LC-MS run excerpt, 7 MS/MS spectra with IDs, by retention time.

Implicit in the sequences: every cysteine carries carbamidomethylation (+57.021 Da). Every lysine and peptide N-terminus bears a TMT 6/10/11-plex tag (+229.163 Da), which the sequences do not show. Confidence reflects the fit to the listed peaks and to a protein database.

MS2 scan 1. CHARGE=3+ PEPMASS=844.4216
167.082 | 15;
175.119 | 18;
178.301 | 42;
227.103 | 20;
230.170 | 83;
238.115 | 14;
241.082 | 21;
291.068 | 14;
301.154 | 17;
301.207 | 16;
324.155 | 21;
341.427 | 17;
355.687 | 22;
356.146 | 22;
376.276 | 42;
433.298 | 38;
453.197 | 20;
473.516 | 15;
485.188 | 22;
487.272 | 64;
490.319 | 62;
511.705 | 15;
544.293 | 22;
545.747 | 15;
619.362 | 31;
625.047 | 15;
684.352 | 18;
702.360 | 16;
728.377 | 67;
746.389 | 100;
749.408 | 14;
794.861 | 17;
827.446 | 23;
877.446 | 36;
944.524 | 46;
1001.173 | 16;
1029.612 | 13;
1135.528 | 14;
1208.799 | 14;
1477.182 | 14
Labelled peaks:
m/z 227.103: int PE
m/z 230.170: whole tag
m/z 301.207: b1
m/z 324.155: int PPE
m/z 356.146: int PEE
m/z 376.276: y1
m/z 433.298: y2
m/z 453.197: int PPEE
m/z 485.188: int PEEE
m/z 487.272: b3
m/z 490.319: y3
m/z 544.293: b4
m/z 619.362: y4
m/z 728.377: b6-H2O
m/z 746.389: b6
m/z 827.446: b7-H2O
m/z 877.446: y6
m/z 944.524: b8
m/z 1135.528: y8
Possible peptides:
#1 AADGTTVVPPEEEEEEEGGK, probability 0.99
Theoretical neutral mass: 2530.2328 Da | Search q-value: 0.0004 | From protein: FERM, ARHGEF and pleckstrin domain-containing protein 1 (Farp1, F8VPU2) | Organism: Mus musculus | Observed mass: 2530.243 Da

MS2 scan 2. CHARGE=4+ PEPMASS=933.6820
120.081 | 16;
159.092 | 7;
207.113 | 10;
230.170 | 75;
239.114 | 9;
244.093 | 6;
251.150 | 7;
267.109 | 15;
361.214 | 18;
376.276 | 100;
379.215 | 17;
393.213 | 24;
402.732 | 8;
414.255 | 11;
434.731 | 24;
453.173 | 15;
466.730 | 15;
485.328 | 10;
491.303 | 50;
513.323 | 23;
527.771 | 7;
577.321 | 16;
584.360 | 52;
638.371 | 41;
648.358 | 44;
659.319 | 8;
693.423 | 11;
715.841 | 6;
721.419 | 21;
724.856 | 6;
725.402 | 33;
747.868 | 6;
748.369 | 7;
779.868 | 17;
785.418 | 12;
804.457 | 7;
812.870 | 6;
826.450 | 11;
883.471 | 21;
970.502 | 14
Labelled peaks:
m/z 120.081: imm. F
m/z 159.092: imm. W
m/z 230.170: whole tag
m/z 239.114: int HE-CO
m/z 244.093: int DQ
m/z 251.150: int IH
m/z 267.109: int HE
m/z 376.276: y1
m/z 393.213: b5 2+
m/z 414.255: b2-CH4SO
m/z 453.173: int HEAD
m/z 466.730: b6 2+
m/z 491.303: y2
m/z 513.323: b3-CH4SO
m/z 577.321: b3
m/z 584.360: b4-CH4SO
m/z 638.371: y3
m/z 648.358: b4
m/z 721.419: b5-CH4SO
m/z 725.402: y4
m/z 785.418: b5
m/z 826.450: y5
m/z 883.471: y6
m/z 970.502: y7
Possible peptides:
#1 M[Oxidation]TVAHM[Oxidation]WFDNQIHEADTTEDQSGTSFDK, probability 0.90
Theoretical neutral mass: 3730.6921 Da | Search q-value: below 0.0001 | From protein: Sodium/potassium-transporting ATPase subunit alpha-3 (Atp1a3, Q6PIC6) | Organism: Mus musculus | Observed mass: 3730.699 Da

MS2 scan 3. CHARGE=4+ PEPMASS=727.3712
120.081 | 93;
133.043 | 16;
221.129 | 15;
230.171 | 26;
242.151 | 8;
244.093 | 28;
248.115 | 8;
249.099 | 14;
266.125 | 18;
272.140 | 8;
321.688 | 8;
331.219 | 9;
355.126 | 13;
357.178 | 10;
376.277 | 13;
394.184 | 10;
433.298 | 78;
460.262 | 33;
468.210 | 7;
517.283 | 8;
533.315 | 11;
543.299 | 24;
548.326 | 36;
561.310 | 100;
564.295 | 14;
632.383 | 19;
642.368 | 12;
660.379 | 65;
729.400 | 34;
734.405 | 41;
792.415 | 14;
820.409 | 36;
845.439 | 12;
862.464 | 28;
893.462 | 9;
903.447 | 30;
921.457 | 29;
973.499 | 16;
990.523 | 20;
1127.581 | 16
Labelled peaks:
m/z 120.081: imm. F
m/z 133.043: imm. C(cam)
m/z 230.171: whole tag
m/z 242.151: int GAL
m/z 244.093: int QD
m/z 266.125: int QH
m/z 331.219: b1
m/z 357.178: int DGAL
m/z 376.277: y1
m/z 394.184: int QHQ
m/z 433.298: y2
m/z 460.262: b2
m/z 533.315: a3
m/z 543.299: b3-H2O
m/z 548.326: y3
m/z 561.310: b3
m/z 564.295: y7 2+
m/z 632.383: a4
m/z 642.368: b4-H2O
m/z 660.379: b4
m/z 734.405: y4
m/z 792.415: a5
m/z 820.409: b5
m/z 845.439: y5-NH3
m/z 862.464: y5
m/z 893.462: a6
m/z 903.447: b6-H2O
m/z 921.457: b6
m/z 973.499: y6-NH3
m/z 990.523: y6
m/z 1127.581: y7
Possible peptides:
#1 TETVCTFQDGALVQHQQWDGK, probability 0.99
Theoretical neutral mass: 2905.4434 Da | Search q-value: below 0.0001 | From protein: Fatty acid-binding protein 5 (Fabp5, Q05816) | Organism: Mus musculus | Observed mass: 2905.456 Da

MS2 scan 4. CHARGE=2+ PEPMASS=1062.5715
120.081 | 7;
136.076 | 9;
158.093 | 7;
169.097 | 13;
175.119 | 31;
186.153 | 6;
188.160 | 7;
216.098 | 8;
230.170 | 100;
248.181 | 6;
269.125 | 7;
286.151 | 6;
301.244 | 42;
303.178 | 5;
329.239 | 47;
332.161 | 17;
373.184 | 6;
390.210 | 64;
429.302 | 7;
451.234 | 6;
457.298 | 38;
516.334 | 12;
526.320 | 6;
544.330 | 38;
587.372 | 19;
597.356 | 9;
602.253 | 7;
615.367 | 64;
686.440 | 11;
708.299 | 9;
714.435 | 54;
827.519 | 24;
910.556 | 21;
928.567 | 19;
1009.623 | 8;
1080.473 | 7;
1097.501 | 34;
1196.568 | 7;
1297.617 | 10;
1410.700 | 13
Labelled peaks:
m/z 120.081: imm. F
m/z 136.076: imm. Y
m/z 158.093: y1-NH3
m/z 169.097: int PA
m/z 175.119: y1
m/z 216.098: int QS
m/z 230.170: whole tag
m/z 286.151: y2-NH3
m/z 301.244: a1
m/z 303.178: y2
m/z 329.239: b1
m/z 332.161: int PAY
m/z 373.184: y3-NH3
m/z 390.210: y3
m/z 429.302: a2
m/z 457.298: b2
m/z 516.334: a3
m/z 526.320: b3-H2O
m/z 544.330: b3
m/z 587.372: a4
m/z 597.356: b4-H2O
m/z 602.253: y5-NH3
m/z 615.367: b4
m/z 686.440: a5
m/z 708.299: int PAYFND
m/z 714.435: b5
m/z 827.519: b6
m/z 910.556: b7-H2O
m/z 928.567: b7
m/z 1009.623: b8-H2O
m/z 1080.473: y9-NH3
m/z 1097.501: y9
m/z 1196.568: y10
m/z 1297.617: y11
m/z 1410.700: y12
Possible peptides:
#1 VQSAVITVPAYFNDSQR, probability 0.99
Theoretical neutral mass: 2123.1214 Da | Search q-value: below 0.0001 | Observed mass: 2123.128 Da

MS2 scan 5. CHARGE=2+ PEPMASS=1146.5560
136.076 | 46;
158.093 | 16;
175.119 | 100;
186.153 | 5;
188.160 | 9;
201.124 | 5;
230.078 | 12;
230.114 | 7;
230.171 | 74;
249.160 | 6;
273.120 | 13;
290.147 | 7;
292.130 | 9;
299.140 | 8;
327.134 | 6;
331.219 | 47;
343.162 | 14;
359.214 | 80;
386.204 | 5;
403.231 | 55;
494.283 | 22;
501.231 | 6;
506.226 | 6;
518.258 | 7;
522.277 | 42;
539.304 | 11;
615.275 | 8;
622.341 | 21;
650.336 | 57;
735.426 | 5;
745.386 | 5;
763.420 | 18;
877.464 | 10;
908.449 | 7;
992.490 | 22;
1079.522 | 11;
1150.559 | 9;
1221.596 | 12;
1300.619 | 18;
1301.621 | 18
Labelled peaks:
m/z 136.076: imm. Y
m/z 158.093: y1-NH3
m/z 175.119: y1
m/z 230.078: int ND
m/z 230.114: int SAA
m/z 230.171: whole tag
m/z 273.120: y2-NH3
m/z 290.147: y2
m/z 292.130: int YQ
m/z 299.140: int YY-CO
m/z 327.134: int YY
m/z 331.219: a1
m/z 343.162: int LND
m/z 359.214: b1
m/z 386.204: y3-NH3
m/z 403.231: y3
m/z 494.283: a2
m/z 501.231: y4-NH3
m/z 506.226: int YLND
m/z 518.258: y4
m/z 522.277: b2
m/z 615.275: y5-NH3
m/z 622.341: a3
m/z 650.336: b3
m/z 735.426: a4
m/z 745.386: y6
m/z 763.420: b4
m/z 877.464: b5
m/z 908.449: y7
m/z 992.490: b6
m/z 1079.522: b7
m/z 1150.559: b8
m/z 1221.596: b9
m/z 1300.619: y11
m/z 1301.621: y11 iso1
Possible peptides:
#1 EYQLNDSAAYYLNDLDR, probability 0.99
Theoretical neutral mass: 2291.0909 Da | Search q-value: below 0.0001 | Observed mass: 2291.097 Da

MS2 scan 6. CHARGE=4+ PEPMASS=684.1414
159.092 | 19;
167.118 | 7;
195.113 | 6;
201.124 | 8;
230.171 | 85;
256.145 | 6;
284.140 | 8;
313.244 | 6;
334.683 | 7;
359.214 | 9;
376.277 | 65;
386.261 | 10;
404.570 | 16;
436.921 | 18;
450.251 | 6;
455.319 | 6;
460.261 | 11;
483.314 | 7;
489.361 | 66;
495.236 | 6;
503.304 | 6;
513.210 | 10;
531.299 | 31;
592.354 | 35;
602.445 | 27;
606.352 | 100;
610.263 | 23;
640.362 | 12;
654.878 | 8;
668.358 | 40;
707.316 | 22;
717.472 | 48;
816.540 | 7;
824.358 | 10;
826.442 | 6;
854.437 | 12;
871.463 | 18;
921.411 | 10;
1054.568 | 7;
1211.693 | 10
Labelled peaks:
m/z 159.092: imm. W
m/z 167.118: int PP-CO
m/z 195.113: int PP
m/z 230.171: whole tag
m/z 256.145: int PW-CO
m/z 284.140: int PW
m/z 334.683: b4 2+
m/z 359.214: b1
m/z 376.277: y1
m/z 404.570: b6 3+
m/z 436.921: b7 3+
m/z 455.319: int KP
m/z 460.261: b2
m/z 489.361: y2
m/z 495.236: int PPWN
m/z 503.304: a3
m/z 513.210: int PWND
m/z 531.299: b3
m/z 602.445: y3
m/z 606.352: b6 2+
m/z 610.263: int PPWND
m/z 640.362: a4
m/z 654.878: b7 2+
m/z 668.358: b4
m/z 707.316: int PPPWND
m/z 717.472: y4
m/z 816.540: y5
m/z 826.442: a5
m/z 854.437: b5
m/z 1211.693: b6
Possible peptides:
#1 ETAHWKPPPWNDVDILK, probability 0.99
Theoretical neutral mass: 2732.5259 Da | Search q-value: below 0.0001 | From protein: NADH dehydrogenase [ubiquinone] iron-sulfur protein 2, mitochondrial (Ndufs2, Q91WD5) | Organism: Mus musculus | Observed mass: 2732.536 Da

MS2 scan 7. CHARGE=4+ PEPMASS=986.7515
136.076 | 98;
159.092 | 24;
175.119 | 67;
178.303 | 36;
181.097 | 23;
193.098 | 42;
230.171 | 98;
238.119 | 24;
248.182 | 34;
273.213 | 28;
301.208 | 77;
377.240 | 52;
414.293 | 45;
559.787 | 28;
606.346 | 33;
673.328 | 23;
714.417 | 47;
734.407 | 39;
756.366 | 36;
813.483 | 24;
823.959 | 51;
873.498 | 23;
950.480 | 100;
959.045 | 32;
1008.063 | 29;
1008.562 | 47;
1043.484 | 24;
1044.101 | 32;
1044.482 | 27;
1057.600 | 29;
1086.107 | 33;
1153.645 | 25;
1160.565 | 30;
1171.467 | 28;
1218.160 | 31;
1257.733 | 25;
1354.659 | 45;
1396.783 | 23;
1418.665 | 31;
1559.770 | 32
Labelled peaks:
m/z 136.076: imm. Y
m/z 175.119: y1
m/z 230.171: whole tag
m/z 377.240: b1
m/z 606.346: b3
m/z 673.328: y6-CH4SO
m/z 734.407: b5
m/z 823.959: b14 2+
m/z 950.480: b7
m/z 1008.063: b18 2+
m/z 1008.562: b18 2+ iso1
m/z 1044.482: y19 2+
m/z 1057.600: b19 2+
m/z 1086.107: b20 2+
m/z 1171.467: y10
m/z 1418.665: y13-CH4SO
Possible peptides:
#1 FTQAGSEVSALLGRIPSAVGYQPTLATDM[Oxidation]GTM[Oxidation]QER, probability 0.90
Theoretical neutral mass: 3942.9658 Da | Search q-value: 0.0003 | From protein: ATP synthase F(1) complex catalytic subunit beta, mitochondrial (Atp5f1b, P56480) | Organism: Mus musculus | Observed mass: 3942.977 Da
Probable second peptide in the scan: AIWNVINWENVTER/2 at m/z 987.03, with b2 414.293, b4 714.417, b5 813.483, y9 1160.565, y12 1559.770

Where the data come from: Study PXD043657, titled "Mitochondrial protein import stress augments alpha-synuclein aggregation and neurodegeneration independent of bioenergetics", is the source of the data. The sample was prepared from Mus musculus. Conditions of this sample: material: spinal cord, Triton X-100 insoluble fraction; extract: 0.5% Triton X-100 insoluble fraction. Proteolysis was carried out with trypsin. The peptides were measured on Orbitrap Fusion Lumos.